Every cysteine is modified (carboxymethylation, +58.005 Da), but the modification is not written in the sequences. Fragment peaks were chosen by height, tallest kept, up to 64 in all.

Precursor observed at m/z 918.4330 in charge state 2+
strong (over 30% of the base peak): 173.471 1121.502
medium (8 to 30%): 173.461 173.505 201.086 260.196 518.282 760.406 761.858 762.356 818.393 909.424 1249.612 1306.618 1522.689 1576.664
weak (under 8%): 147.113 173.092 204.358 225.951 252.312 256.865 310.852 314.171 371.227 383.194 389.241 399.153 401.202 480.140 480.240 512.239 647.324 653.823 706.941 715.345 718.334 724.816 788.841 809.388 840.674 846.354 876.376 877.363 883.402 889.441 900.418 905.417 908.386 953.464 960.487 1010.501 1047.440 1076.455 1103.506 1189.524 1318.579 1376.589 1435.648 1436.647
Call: AELSEGKCAELEEELK
P(correct): 0.99
Modified residues: only the fixed ones; Theoretical neutral mass: 1834.8506 Da; Precursor error: +0.4 ppm; Share of listed intensity explained: 59%; Measured neutral mass: 1834.851 Da
Interpreted peaks: y1 +K at 147.113, y2 +L at 260.196, y3 +E at 389.241, y4 +E at 518.282, y5 +E at 647.324, y6 +L at 760.406, y7 +E at 889.441, y8 +A at 960.487, y9 +C at 1121.502, y11 +GK at 1306.618, y12 +E at 1435.648, y12++ at 718.334, y13 +S at 1522.689, y13++ at 761.858, y14++ +L at 818.393, b2 +AE at 201.086, b3 +L at 314.171, b4 +S at 401.202, b8 at 876.376, b10 +AE at 1076.455, b12 +LE at 1318.579, b14 +EE at 1576.664, b14++ at 788.841, y3-H2O at 371.227, y14-H2O++ at 809.388, b4-H2O at 383.194, b5-H2O at 512.239, a2 at 173.092, prec-H2O++ at 909.424, y13++ iso1 at 762.356, y12 iso1 at 1436.647

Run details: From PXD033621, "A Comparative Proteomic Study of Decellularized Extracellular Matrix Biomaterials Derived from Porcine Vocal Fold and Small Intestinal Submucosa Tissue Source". The sample was prepared from Sus scrofa. Recorded for this sample: material: vocal fold; treatment: native (not decellularized). Proteolysis was carried out with trypsin. Data were collected on Orbitrap Fusion.